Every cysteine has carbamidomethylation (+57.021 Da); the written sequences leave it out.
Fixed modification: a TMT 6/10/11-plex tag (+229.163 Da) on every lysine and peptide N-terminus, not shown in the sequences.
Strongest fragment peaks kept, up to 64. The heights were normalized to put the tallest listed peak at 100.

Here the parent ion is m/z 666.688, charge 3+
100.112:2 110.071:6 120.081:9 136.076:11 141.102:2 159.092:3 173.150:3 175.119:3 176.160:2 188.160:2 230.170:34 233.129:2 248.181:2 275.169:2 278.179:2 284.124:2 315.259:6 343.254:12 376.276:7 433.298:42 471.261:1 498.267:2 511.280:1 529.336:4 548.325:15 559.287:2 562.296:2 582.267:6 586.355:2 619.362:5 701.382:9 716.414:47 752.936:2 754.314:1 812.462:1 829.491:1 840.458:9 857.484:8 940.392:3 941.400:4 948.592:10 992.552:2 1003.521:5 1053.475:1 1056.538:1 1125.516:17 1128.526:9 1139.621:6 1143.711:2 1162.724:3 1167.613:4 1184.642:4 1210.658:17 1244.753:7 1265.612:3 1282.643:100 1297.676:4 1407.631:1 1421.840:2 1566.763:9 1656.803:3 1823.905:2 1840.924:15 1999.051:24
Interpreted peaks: immonium F 120.08, immonium Y 136.08, immonium W 159.09, tag ion 230.17, internal DPA 284.12, a1 315.26, b1 343.25, y1 376.28, y2 433.30, b2 529.34, y3 548.33, internal DRYF 582.27, b3 586.36, y4 619.36, b4 701.38, y5 716.41, a5 829.49, b5-17 840.46, b5 857.48, b6-17 1003.52, a7 1139.62, b7 1167.61, b8-17 1265.61, b8 1282.64, y9 1297.68
Top hit: LWGDRYFDPAN[Deamidated]GK
ID confidence: firm
Modified residues: deamidation on N11; Formula: C87[13C]8H138N20[15N]2O25; Matched intensity: 67%; Bonds covered: 11 of 12; Source protein: Elongation factor 2 (EEF2, P13639); Residues: 260-272; Measured neutral mass: 1997.042 Da; Order not shown by the fragments: Y6-F7

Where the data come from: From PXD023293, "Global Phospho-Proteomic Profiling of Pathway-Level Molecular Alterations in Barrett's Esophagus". The specimen is from Homo sapiens. Recorded for this sample: material: esophageal biopsy; multiplexed: Barrett's esophagus, paired adjacent normal and non-Barrett's control biopsies. Protease used: trypsin. What were the spectra measured on? Q Exactive HF-X. The software merged each recognised isotope cluster into one peak at charge 1.